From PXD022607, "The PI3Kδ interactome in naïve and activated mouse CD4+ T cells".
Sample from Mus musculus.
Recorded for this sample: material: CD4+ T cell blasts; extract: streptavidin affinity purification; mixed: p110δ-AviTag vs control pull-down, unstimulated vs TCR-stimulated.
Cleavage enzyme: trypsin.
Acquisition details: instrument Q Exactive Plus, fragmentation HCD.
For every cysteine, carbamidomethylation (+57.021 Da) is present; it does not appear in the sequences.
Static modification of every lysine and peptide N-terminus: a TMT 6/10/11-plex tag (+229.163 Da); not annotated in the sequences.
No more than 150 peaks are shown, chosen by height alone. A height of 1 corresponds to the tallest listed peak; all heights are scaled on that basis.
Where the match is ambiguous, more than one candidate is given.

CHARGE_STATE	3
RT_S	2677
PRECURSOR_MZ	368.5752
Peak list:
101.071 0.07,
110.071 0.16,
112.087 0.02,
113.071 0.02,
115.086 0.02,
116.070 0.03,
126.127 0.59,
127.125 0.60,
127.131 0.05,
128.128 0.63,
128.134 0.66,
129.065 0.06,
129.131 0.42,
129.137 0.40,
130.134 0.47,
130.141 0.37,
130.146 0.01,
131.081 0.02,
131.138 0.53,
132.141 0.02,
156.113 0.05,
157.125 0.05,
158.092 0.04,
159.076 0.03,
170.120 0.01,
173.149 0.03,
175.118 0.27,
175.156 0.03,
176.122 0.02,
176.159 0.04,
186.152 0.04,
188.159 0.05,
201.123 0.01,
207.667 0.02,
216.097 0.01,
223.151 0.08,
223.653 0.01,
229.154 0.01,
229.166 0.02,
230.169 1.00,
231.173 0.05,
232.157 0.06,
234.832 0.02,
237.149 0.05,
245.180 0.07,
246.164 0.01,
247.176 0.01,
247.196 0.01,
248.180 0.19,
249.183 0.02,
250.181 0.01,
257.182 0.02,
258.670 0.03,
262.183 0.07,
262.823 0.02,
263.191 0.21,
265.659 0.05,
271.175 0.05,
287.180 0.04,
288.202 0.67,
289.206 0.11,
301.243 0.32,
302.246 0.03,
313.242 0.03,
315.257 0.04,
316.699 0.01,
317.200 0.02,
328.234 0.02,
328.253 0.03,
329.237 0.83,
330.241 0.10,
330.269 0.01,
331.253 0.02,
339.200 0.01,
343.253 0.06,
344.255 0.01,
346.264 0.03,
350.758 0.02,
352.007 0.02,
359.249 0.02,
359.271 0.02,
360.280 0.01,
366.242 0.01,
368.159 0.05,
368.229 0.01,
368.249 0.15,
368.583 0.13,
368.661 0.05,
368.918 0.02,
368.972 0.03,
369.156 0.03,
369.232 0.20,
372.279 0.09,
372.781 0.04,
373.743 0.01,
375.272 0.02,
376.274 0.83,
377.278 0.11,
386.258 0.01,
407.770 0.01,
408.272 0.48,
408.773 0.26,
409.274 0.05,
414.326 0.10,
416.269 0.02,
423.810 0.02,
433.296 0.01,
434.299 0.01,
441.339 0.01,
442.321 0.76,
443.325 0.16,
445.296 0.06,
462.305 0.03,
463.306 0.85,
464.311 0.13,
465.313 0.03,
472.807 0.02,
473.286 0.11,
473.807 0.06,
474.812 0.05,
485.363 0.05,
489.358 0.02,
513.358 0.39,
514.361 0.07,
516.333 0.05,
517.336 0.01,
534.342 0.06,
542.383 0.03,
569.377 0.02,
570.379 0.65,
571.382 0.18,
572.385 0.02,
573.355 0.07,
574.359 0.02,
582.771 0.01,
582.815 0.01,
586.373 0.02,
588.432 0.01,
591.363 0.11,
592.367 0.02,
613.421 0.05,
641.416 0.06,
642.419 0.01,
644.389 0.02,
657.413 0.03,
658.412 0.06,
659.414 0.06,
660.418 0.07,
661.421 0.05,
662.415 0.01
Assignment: VIAGASK
Assignment confidence: near certain
Theoretical neutral mass: 1102.7116 Da | Precursor error: -7.1 ppm | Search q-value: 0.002 | Species: Mus musculus
Ion assignments: 101.071 is int(AG-CO); 126.127 is tag reporter; 127.125 is tag reporter; 127.131 is tag reporter; 128.128 is tag reporter; 128.134 is tag reporter; 129.065 is int(AG); 129.131 is tag reporter; 129.137 is tag reporter; 130.134 is tag reporter; 130.141 is tag reporter; 130.146 is tag reporter; 131.081 is int(AS-CO); 131.138 is tag reporter; 132.141 is tag reporter isotope; 159.076 is int(AS); 216.097 is int(GAS); 223.151 is y2-H2O 2+; 223.653 is y2-H2O 2+ isotope; 230.169 is intact tag; 231.173 is intact tag isotope; 232.157 is y2 2+; 258.670 is y3-H2O 2+; 287.180 is y4-H2O 2+; 301.243 is a1; 302.246 is a1 isotope; 329.237 is b1; 330.241 is b1 isotope; 359.249 is y1-NH3; 376.274 is y1; 377.278 is y1 isotope; 414.326 is a2; 442.321 is b2; 443.325 is b2 isotope; 445.296 is y2-H2O; 463.306 is y2; 464.311 is y2 isotope; 465.313 is y2 2nd isotope; 485.363 is a3; 513.358 is b3; 514.361 is b3 isotope; 516.333 is y3-H2O; 517.336 is y3-H2O isotope; 534.342 is y3; 542.383 is a4; 570.379 is b4; 571.382 is b4 isotope; 572.385 is b4 2nd isotope; 573.355 is y4-H2O; 574.359 is y4-H2O isotope; 591.363 is y4; 592.367 is y4 isotope; 613.421 is a5; 641.416 is b5; 642.419 is b5 isotope; 644.389 is y5-H2O